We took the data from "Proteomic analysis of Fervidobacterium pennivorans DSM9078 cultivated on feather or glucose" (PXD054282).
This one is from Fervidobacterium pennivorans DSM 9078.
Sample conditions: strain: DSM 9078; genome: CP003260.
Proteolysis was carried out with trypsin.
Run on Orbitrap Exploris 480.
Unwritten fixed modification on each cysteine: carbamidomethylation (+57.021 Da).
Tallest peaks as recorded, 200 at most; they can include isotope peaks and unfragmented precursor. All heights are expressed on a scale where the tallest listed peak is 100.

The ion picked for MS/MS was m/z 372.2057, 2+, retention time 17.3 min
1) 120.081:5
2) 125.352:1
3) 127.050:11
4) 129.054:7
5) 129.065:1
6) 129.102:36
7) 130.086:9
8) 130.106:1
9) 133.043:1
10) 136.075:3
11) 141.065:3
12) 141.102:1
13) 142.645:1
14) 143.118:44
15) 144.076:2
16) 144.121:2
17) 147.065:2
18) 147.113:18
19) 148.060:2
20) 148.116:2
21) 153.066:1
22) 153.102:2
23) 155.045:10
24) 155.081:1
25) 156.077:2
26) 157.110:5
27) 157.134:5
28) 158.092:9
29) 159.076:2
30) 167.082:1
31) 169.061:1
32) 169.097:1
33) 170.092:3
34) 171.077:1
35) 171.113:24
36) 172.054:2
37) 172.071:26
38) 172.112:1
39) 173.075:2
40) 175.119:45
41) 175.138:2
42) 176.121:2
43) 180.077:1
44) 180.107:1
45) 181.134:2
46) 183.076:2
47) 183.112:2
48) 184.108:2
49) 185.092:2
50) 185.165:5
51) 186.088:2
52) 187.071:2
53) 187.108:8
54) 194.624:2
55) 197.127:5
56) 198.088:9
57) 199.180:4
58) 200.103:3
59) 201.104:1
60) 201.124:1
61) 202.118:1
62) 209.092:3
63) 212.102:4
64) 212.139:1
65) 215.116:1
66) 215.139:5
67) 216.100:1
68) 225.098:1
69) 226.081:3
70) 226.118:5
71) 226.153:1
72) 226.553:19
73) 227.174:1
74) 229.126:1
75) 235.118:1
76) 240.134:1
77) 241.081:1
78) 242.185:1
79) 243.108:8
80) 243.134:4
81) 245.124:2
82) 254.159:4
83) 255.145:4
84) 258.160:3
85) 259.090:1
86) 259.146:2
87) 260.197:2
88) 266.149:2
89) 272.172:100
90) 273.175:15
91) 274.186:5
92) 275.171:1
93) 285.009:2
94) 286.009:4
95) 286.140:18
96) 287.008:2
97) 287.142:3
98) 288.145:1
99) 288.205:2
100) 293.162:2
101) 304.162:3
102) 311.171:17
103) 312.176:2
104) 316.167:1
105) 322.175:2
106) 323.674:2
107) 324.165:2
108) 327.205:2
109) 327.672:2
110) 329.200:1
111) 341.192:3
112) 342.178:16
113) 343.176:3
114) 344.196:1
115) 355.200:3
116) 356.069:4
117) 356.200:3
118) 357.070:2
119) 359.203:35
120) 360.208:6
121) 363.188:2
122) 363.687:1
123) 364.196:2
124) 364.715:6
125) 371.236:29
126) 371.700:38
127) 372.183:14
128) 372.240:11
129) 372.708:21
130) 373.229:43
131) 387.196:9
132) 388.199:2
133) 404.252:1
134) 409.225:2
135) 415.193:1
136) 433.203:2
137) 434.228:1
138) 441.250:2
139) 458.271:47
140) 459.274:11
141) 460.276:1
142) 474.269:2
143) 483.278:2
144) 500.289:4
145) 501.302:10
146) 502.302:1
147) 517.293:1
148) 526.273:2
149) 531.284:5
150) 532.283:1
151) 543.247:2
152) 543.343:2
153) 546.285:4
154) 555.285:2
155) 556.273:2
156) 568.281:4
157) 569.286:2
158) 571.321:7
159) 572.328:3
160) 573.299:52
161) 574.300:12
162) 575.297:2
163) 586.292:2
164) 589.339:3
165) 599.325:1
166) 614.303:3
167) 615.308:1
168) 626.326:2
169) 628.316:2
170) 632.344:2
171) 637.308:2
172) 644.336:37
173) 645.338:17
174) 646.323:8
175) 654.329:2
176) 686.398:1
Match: VADVPSR (near certain)
PTMs: none
Elemental formula: C31H54N10O11
Theoretical neutral mass: 742.3974 Da
Error: -0.7 ppm
Source protein: DNA gyrase subunit A (gyrA, H9UC65)
Residues: 793-799
Stretches of unproven order: P5-S6
Fragment assignments:
143.118	a2
144.121	a2 M+1
153.102	b2-H2O
157.110	y1-H2O
158.092	y1-NH3
171.113	b2
175.119	y1
176.121	y1 M+1
245.124	y2-NH3
286.140	b3
287.142	b3 M+1
288.145	b3 M+2
341.192	y3-H2O
342.178	y3-NH3
359.203	y3
360.208	y3 M+1
441.250	y4-NH3
458.271	y4
459.274	y4 M+1
460.276	y4 M+2
555.285	y5-H2O
556.273	y5-NH3
573.299	y5
574.300	y5 M+1
626.326	y6-H2O
644.336	y6
645.338	y6 M+1